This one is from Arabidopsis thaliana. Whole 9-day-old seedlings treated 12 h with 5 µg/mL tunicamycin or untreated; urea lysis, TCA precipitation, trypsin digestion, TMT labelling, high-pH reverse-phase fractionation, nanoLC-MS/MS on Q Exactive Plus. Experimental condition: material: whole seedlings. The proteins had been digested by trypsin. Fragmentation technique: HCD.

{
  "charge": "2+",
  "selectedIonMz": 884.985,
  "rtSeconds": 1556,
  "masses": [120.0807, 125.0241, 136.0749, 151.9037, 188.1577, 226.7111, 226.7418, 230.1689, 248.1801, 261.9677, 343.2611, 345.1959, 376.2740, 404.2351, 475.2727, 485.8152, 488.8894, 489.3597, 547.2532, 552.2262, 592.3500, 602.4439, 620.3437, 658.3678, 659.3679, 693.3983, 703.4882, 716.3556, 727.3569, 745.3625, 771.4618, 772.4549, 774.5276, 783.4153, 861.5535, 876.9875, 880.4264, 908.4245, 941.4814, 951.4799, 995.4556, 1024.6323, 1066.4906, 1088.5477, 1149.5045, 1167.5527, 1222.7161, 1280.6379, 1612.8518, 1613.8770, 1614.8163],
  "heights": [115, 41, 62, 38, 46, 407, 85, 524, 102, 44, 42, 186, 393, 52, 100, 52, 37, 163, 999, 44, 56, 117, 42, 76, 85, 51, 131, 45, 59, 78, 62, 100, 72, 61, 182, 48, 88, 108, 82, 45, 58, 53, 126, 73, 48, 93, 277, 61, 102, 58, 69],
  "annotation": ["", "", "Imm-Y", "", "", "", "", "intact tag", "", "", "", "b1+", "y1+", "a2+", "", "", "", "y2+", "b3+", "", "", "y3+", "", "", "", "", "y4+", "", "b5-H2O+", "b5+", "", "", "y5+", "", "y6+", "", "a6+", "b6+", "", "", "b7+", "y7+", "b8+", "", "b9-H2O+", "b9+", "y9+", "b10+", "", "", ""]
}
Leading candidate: [+229.1629]-DSDPTYSATLLK[+229.1629]
Conf.: secure
Modified residues: a TMT 6/10/11-plex tag on the N-terminus and a TMT 6/10/11-plex tag on K12
Calculated monoisotopic mass: 1767.9660 Da
Intensity explained: 64%
Bonds covered: 9 of 11
Neutral mass: 1767.955 Da
Order not shown by the fragments: S2-D3, P4-T5